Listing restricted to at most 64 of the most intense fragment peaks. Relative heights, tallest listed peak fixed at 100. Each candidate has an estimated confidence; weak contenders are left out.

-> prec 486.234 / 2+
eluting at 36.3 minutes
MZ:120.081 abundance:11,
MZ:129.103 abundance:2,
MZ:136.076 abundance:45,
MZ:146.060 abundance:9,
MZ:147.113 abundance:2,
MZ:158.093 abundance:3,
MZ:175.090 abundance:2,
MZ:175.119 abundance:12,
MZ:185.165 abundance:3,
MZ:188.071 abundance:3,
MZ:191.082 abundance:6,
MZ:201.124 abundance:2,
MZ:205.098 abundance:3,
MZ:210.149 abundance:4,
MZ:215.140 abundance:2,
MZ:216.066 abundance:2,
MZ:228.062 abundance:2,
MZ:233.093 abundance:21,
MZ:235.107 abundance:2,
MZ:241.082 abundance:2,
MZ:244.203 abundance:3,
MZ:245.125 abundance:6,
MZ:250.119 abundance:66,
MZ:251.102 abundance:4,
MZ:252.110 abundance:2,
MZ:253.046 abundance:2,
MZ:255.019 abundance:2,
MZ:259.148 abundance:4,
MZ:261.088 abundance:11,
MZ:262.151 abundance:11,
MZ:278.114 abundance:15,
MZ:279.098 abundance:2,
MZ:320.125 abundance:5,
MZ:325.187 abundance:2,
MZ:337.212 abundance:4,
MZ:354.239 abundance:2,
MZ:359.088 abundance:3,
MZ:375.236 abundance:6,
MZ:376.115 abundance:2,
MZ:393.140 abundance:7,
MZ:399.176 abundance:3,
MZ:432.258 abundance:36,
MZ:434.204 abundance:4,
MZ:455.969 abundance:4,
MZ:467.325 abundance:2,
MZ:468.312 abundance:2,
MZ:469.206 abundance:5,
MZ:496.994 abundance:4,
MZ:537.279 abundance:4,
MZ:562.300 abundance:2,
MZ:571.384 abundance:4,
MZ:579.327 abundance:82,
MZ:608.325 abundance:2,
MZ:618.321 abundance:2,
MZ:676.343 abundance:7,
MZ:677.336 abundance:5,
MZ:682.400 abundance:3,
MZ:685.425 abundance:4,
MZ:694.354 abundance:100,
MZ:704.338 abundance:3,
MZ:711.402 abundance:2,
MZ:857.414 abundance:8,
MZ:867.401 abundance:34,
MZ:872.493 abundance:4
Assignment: NYDFGISR
Estimated probability: 99%
Other contenders: n/a
Molecular formula: C43H62N12O14; Calculated mass: 970.4508 Da; Matched intensity: 72%; Bond coverage: 7 of 7; Neutral mass: 970.453 Da; Order not fixed by the main ion series: none
Fragment matches: 694.354: y6, 579.327: y5, 250.119: a2, 136.076: Y immonium, 432.258: y4, 278.114: b2, 175.119: y1, 261.088: b2-NH3, 120.081: F immonium, 262.151: y2, 857.414: y7, 676.343: y6-H2O, 393.140: b3, 375.236: y3, 245.125: y2-NH3, 320.125: internal DFG, 251.102: internal YD-CO, 205.098: internal FG, 158.093: y1-NH3, 376.115: b3-NH3, 279.098: internal YD, 201.124: internal IS, 562.300: y5-NH3

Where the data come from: Species of origin: Homo sapiens. These are HCD spectra.